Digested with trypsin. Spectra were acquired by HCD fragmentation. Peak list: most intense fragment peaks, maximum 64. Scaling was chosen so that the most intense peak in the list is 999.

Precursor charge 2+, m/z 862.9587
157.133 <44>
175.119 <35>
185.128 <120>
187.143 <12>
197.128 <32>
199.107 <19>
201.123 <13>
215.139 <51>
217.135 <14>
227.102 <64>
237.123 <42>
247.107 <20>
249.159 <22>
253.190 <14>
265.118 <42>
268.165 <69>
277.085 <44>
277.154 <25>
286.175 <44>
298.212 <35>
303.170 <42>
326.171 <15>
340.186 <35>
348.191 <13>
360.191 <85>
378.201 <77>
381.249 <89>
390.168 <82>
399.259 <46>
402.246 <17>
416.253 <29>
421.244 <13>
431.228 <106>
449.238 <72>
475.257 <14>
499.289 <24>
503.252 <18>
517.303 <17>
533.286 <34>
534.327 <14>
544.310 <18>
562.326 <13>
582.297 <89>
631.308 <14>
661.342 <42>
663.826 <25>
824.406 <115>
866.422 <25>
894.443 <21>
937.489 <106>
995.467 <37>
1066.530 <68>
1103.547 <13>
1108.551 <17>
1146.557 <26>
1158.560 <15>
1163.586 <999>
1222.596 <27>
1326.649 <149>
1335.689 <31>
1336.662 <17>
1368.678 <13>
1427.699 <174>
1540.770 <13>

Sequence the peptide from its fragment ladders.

The neutral mass of the precursor (m/z 862.9587, 2+) is 1723.903 Da.

The y-ion series, read from the C-terminus, with a start of 19.018 (water plus a proton):
y1 175.119: +156.101 = R
y3 402.246: +227.127 = possibly A + R, or L/I + N, or Q + V (order not shown)
y4 533.286: +131.040 = M
y5 661.342: +128.056 = Q
y6 824.406: +163.064 = Y
y7 937.489: +113.083 = L/I
y8 1066.530: +129.041 = E
y9 1163.586: +97.056 = P
y10 1326.649: +163.063 = Y
y11 1427.699: +101.050 = T
y12 1540.770: +113.071 = L/I
From the final y ion to the whole peptide (MH+): 184.14 = possibly A + L/I (order not shown)

b-ion ladder, read starting at the N-terminus, from a single proton (1.007):
b2 185.128: +184.121 = possibly A + L/I (order not shown)
b3 298.212: +113.084 = L/I
b4 399.259: +101.047 = T
b5 562.326: +163.067 = Y

These steps get as far as <gap 184.121>LTYPELYQM<gap 227.127>R, leaving the gaps open. Any L could be I.

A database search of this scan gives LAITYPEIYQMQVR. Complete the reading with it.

LA accounts for the 184.121 gap (calc. 184.121).
QV accounts for the 227.127 gap (calc. 227.127).
The peptide's calculated mass is 1723.897 Da.

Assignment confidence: 0.99
Peak assignments:
- y1+, 175.119
- y3+, 402.246
- y4+, 533.286
- y5+, 661.342
- y6+, 824.406
- y7+, 937.489
- y8+, 1066.530
- y9+, 1163.586
- y9++, 582.297
- y10+, 1326.649
- y10++, 663.826
- y11+, 1427.699
- y12+, 1540.770
- b2+, 185.128
- b3+, 298.212
- b4+, 399.259
- b5+, 562.326
- y9-NH3+, 1146.557
- b4-H2O+, 381.249
- b5-H2O+, 544.310
- a2+, 157.133
- a5+, 534.327
- internal IT-CO, 187.143
- internal IT-H2O, 197.128
- internal PE-CO, 199.107
- internal IT, 215.139
- internal PE, 227.102
- internal TY-CO, 237.123
- internal TY-H2O, 247.107
- internal IY-CO, 249.159
- internal TY, 265.118
- internal AIT-H2O, 268.165
- internal IY, 277.154
- internal AIT, 286.175
- internal PEI, 340.186
- internal ITY-H2O, 360.191
- internal ITY, 378.201
- internal YPE, 390.168
- internal AITY, 449.238
- internal ITYP, 475.257
- internal YPEI, 503.252
- internal PEIYQ, 631.308